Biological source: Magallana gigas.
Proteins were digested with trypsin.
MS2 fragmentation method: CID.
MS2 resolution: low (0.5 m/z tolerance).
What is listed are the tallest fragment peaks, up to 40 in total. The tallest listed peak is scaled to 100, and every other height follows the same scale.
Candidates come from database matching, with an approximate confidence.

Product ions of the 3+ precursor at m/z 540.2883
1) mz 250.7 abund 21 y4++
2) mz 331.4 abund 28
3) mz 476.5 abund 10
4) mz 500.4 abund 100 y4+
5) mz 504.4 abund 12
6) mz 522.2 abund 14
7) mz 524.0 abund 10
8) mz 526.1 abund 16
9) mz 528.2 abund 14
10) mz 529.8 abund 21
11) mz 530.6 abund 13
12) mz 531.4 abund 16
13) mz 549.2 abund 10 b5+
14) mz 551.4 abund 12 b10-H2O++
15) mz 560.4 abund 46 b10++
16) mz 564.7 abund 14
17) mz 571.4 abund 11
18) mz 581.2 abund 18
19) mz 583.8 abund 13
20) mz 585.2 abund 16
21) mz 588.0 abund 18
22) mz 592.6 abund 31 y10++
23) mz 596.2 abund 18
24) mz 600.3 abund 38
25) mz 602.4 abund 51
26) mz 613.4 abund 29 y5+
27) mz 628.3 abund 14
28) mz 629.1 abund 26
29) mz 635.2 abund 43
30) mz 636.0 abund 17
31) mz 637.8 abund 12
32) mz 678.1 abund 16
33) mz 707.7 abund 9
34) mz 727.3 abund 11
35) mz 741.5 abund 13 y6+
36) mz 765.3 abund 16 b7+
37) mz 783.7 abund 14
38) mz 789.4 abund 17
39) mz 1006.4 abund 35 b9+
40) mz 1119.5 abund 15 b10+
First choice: NGYTLSELQIPEVR, almost certain, 99%
Formula: C71H115N19O24; Theoretical neutral mass: 1617.8362 Da; Precursor mass error: +4.2 ppm; Bond coverage: 6 of 13; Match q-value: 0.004; Observed mass: 1617.843 Da